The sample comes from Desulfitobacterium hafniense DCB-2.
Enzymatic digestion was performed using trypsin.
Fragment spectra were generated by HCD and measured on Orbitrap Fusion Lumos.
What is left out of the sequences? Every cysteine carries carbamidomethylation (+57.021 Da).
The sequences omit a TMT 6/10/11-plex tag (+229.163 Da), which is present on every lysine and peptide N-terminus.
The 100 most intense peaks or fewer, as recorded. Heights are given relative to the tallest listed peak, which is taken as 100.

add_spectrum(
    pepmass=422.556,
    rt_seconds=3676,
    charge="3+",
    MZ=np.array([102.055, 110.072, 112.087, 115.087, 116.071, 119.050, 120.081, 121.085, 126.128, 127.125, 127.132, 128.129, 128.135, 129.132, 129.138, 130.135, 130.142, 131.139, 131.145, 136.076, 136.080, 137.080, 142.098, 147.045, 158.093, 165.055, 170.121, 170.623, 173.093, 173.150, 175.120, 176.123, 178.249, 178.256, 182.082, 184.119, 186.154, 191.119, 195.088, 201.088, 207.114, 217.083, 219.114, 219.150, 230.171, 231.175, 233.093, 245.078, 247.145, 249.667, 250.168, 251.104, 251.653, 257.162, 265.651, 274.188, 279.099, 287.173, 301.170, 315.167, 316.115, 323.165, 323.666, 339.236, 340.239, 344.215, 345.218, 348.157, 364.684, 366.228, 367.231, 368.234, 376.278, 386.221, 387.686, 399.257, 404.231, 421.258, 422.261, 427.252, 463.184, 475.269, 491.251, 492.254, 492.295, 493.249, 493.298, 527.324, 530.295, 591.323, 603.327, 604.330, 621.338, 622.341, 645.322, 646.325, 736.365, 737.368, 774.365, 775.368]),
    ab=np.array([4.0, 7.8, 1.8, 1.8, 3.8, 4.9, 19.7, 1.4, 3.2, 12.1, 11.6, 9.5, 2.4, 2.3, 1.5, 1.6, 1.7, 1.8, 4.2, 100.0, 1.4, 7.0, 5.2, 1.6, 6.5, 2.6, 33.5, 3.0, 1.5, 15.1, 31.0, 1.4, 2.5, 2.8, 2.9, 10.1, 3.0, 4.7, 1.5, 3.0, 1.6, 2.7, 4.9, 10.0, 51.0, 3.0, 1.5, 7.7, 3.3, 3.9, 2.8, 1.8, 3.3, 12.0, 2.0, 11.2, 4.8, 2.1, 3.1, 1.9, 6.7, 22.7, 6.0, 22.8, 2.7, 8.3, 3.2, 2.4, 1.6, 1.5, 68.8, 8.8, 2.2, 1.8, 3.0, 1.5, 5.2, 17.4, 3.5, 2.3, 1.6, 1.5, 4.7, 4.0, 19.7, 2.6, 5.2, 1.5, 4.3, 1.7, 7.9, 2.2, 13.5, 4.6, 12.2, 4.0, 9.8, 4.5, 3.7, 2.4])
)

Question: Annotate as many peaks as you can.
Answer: 175.120 -> y1 +R, 274.188 -> y2 +V, 492.295 -> y4 +AF, 621.338 -> y5 +E, 736.365 -> y6 +D, 367.231 -> b1 +H, 184.119 -> b1 2+, 530.295 -> b2 +Y, 265.651 -> b2 2+, 645.322 -> b3 +D, 323.165 -> b3 2+, 774.365 -> b4 +E, 387.686 -> b4 2+, 158.093 -> y1-NH3, 257.162 -> y2-NH3, 404.231 -> y3-NH3, 475.269 -> y4-NH3, 603.327 -> y5-H2O, 339.236 -> a1, 173.093 -> EA-CO internal, 191.119 -> AF-CO internal, 201.088 -> EA internal, 217.083 -> DE-CO internal, 219.114 -> AF internal, 219.150 -> FV-CO internal, 245.078 -> DE internal, 247.145 -> FV internal, 251.104 -> YD-CO internal, 279.099 -> YD internal, 316.115 -> DEA internal, 348.157 -> EAF internal, 463.184 -> DEAF internal, 102.055 -> imm. E, 110.072 -> imm. H, 112.087 -> imm. R-NH3, 120.081 -> imm. F, 136.076 -> imm. Y, 230.171 -> intact tag, 126.128 -> reporter ion, 127.125 -> reporter ion, 127.132 -> reporter ion, 128.129 -> reporter ion, 128.135 -> reporter ion, 129.132 -> reporter ion, 129.138 -> reporter ion, 130.135 -> reporter ion, 130.142 -> reporter ion, 131.139 -> reporter ion, 131.145 -> reporter ion, 121.085 -> imm. F isotope, 137.080 -> imm. Y isotope, 176.123 -> y1 isotope, 231.175 -> intact tag isotope, 323.666 -> b3 2+ isotope, 340.239 -> a1 isotope, 368.234 -> b1 isotope, 493.298 -> y4 isotope, 604.330 -> y5-H2O isotope, 622.341 -> y5 isotope, 646.325 -> b3 isotope, 737.368 -> y6 isotope, 775.368 -> b4 isotope

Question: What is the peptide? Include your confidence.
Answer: HYDEAFVR (confidence 0.99)